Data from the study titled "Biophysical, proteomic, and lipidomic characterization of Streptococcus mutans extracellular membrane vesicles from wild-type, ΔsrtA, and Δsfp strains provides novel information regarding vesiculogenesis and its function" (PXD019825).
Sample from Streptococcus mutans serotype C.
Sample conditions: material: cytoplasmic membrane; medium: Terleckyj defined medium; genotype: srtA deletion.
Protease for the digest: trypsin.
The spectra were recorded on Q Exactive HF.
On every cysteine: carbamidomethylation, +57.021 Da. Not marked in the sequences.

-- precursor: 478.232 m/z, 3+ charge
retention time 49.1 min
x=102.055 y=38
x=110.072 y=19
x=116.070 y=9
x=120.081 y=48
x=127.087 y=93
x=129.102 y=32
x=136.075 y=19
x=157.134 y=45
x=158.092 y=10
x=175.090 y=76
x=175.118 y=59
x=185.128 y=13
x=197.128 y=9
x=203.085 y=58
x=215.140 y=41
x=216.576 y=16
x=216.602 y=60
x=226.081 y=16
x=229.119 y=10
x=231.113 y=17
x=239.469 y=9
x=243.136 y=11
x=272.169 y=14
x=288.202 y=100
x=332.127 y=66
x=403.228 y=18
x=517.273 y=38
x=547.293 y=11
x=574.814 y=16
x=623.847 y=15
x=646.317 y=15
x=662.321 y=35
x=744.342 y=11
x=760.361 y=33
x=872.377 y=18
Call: AMEIVENENDLR - secure, 99%
Monoisotopic mass: 1431.6664 Da | Share of listed intensity explained: 54% | Cleavages seen: 8 of 11 | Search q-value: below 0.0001 | From protein: Carbamoyl phosphate synthase large chain (carB, A0AAX1K498) | Stretches of unproven order: A1-M2, I4-E6
Explained peaks: y1 175.118, y2 288.202, y3 403.228, y4 517.273, y5 646.317, y6 760.361, b2 203.085, b3 332.127, y1-NH3 158.092, y7-NH3 872.377, a2 175.090, int. EI-CO 215.140, int. VE 229.119, int. EI 243.136, Imm-E 102.055